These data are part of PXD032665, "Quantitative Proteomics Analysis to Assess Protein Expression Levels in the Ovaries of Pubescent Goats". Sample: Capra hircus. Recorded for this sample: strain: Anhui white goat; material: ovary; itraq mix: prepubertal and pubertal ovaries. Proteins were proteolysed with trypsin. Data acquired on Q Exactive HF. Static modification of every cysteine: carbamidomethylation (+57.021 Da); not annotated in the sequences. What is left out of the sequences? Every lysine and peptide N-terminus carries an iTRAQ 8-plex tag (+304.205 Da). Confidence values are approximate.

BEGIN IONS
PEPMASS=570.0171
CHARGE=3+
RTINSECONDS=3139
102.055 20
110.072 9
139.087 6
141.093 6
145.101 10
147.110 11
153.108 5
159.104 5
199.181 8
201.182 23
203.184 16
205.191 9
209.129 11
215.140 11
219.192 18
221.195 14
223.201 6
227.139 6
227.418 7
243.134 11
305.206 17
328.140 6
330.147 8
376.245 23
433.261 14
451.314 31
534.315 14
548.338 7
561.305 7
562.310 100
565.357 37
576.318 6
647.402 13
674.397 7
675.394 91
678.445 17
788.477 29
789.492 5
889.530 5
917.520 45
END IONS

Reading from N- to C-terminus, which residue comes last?
Lysine, K.

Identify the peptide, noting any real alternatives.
{"AGEIIEIINK": "confident, 99%"}

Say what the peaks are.
- y(1), 451.314
- y(2), 565.357
- y(3), 678.445
- b(1), 376.245
- b(3), 562.310
- b(4), 675.394
- b(5), 788.477
- b(6), 917.520
- y(2)-NH3, 548.338
- a(3), 534.315
- a(4), 647.402
- internal-EI, 243.134
- immonium E, 102.055

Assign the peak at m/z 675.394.
The ion b(4) gives the peak at m/z 675.394; it corresponds to the first 4 residues (AGEI), charge 1+.

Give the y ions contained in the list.
y1, y2 and y3.

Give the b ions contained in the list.
b1, b3, b4, b5 and b6.

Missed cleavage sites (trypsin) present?
None present.